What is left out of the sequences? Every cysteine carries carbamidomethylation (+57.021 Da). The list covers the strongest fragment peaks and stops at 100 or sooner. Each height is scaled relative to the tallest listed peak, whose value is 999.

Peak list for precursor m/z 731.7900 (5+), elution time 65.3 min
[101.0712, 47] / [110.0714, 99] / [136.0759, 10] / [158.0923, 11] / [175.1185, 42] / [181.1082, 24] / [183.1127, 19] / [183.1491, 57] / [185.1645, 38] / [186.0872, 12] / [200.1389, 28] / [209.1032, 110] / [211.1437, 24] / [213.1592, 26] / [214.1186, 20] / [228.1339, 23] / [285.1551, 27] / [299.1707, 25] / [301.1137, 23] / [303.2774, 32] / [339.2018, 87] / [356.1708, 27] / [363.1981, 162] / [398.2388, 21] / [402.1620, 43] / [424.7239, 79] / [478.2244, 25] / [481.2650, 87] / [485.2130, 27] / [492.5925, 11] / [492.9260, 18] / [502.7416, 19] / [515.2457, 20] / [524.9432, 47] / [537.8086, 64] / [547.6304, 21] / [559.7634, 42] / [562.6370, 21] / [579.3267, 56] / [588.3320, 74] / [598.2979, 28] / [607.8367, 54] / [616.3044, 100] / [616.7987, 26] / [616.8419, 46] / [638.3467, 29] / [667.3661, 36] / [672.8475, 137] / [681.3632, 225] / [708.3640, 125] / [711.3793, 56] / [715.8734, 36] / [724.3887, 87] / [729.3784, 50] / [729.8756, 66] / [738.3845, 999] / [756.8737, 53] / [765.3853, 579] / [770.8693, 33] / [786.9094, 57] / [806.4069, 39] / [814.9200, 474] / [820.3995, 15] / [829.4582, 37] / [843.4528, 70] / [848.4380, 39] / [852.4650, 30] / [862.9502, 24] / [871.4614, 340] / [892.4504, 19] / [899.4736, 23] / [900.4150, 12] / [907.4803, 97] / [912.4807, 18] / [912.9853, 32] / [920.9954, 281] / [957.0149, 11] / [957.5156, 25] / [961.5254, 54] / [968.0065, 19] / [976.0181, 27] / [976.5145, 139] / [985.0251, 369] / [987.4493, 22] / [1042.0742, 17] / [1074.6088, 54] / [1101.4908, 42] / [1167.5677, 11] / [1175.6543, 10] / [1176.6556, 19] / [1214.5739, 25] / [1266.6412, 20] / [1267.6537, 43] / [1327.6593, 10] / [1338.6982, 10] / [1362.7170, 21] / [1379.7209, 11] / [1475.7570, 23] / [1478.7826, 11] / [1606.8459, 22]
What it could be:
1) HAFEIIHLLTGENPLQVLVNAIINSGPREDSTR via the M+1 peak [0.85]
2) HAFEIIHLLTGENPLQ(deam)VLVNAIINSGPREDSTR [0.05]
Mods: none
Molecular formula: C161H261N47O50
Theoretical neutral mass: 3652.9325 Da
Matched intensity: 91%
From protein: Small ribosomal subunit protein uS7 (RPS5, P46782)
Location: 95-127
Precursor neutral mass: 3653.914 Da (M+1 peak)
Stretches of unproven order: H1-A2, S25-E29, S31-T32
Interpreted peaks under the best match: y1 +R = 175.12; y3 +ST = 363.20; y4 +D = 478.22; y9^2 = 502.74; y10^2 +N = 559.76; y11^2 +I = 616.30; y12^2 +I = 672.85; y13^2 +A = 708.36; y14^2 +N = 765.39; y15^2 +V = 814.92; y16^2 +L = 871.46; y17^2 +V = 921.00; y18^2 +Q = 985.03; b2 +HA = 209.10; b3 +F = 356.17; b4 +E = 485.21; b5 +I = 598.30; b6 +I = 711.38; b7 +H = 848.44; b7^2 = 424.72; b8 +L = 961.53; b8^2 = 481.27; b9 +L = 1074.61; b9^2 = 537.81; b10 +T = 1175.65; b10^2 = 588.33; b11^2 +G = 616.84; b12^2 +E = 681.36; b13 +N = 1475.76; b13^2 = 738.38; b13^3 = 492.59; b14^2 +P = 786.91; b14^3 = 524.94; b15^2 +L = 843.45; b15^3 = 562.64; b16^2 +Q = 907.48; b17^2 +V = 957.01; b17^3 = 638.35; y1-17 = 158.09; y8-17 = 900.42; y9-17 = 987.45; y10-17 = 1101.49; y11-17 = 1214.57; y12-17 = 1327.66; y14-17^2 = 756.87; y15-17^2 = 806.41; y16-17^2 = 862.95; y17-17^2 = 912.48; y18-18^2 = 976.02; y18-17^2 = 976.51; y25-17^2 = 1338.70; b10-18^2 = 579.33; b11-18^2 = 607.84; b13-18^2 = 729.38; b13-17^2 = 729.88; a2 = 181.11; internal PL-28 = 183.15; internal VL-28 = 185.16; internal NA = 186.09; internal QV-28 = 200.14; internal PL = 211.14; internal VL = 213.16; internal VN = 214.12; internal QV = 228.13; internal VNA = 285.16; internal NAI = 299.17; internal GEN = 301.11; internal PLQ = 339.20; internal LVNA = 398.24; internal TGEN = 402.16; imm. Q = 101.07; imm. H = 110.07; b13^3 iso1 = 492.93; y17-17^2 iso1 = 912.99; b17^2 iso1 = 957.52; b10 iso1 = 1176.66

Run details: Sample: Homo sapiens. Sample details: strain: HEK293; material: cells; extract: total proteome; method: SILAC labelling; fraction: 13. Cleavage enzyme: trypsin. MS/MS fragmentation: HCD.